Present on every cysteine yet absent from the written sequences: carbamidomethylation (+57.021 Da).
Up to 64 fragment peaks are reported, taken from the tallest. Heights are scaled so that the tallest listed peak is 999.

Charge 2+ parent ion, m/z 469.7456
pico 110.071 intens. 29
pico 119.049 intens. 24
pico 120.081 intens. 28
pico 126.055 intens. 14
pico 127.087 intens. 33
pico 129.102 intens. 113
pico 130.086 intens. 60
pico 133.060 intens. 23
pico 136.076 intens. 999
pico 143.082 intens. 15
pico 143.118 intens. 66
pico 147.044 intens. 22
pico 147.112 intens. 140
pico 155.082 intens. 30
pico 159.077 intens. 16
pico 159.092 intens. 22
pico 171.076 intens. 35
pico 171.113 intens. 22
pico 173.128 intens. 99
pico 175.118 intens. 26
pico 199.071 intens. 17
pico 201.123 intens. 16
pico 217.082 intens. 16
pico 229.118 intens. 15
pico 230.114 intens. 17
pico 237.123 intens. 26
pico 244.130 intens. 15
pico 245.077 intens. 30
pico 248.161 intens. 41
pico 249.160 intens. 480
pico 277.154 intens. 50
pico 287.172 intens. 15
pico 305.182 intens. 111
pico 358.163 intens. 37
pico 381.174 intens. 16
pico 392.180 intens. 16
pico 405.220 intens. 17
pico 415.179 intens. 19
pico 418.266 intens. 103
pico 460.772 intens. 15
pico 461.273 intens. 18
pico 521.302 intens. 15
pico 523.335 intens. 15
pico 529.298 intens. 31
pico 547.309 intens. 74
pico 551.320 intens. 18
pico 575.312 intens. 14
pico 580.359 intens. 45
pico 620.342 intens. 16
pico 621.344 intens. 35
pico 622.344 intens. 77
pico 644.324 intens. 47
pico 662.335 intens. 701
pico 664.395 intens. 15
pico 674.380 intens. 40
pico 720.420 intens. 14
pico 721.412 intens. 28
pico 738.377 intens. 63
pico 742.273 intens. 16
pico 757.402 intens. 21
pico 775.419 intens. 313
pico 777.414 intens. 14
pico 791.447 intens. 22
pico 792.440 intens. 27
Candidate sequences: {"YLDELGTK": "99%"}
Theoretical neutral mass: 937.4757 Da
Precursor mass error: +1.0 ppm
Cleavages seen: 7 of 7
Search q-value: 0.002
Precursor neutral mass: 937.477 Da
Termini: one end was not made by the enzyme
Assigned peaks:
129.10 → y1-H2O+
130.09 → y1-NH3+
136.08 → imm. Y
143.12 → int LG-CO
147.11 → y1+
159.08 → int GT
171.11 → int LG
201.12 → y4-NH3++
217.08 → int DE-CO
229.12 → int LD
245.08 → int DE
248.16 → y2+
249.16 → a2+
277.15 → b2+
287.17 → y3-H2O+
305.18 → y3+
358.16 → int LDE
392.18 → b3+
415.18 → int DELG
418.27 → y4+
529.30 → y5-H2O+
547.31 → y5+
644.32 → y6-H2O+
662.34 → y6+
757.40 → y7-H2O+
775.42 → y7+

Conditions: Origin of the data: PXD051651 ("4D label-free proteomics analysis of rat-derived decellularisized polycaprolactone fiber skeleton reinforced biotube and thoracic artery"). The sample was prepared from Rattus norvegicus. The sample: material: decellularized polycaprolactone fiber reinforced biotube. Proteolysis was carried out with trypsin. MS2 spectra: HCD, acquired on Orbitrap Fusion.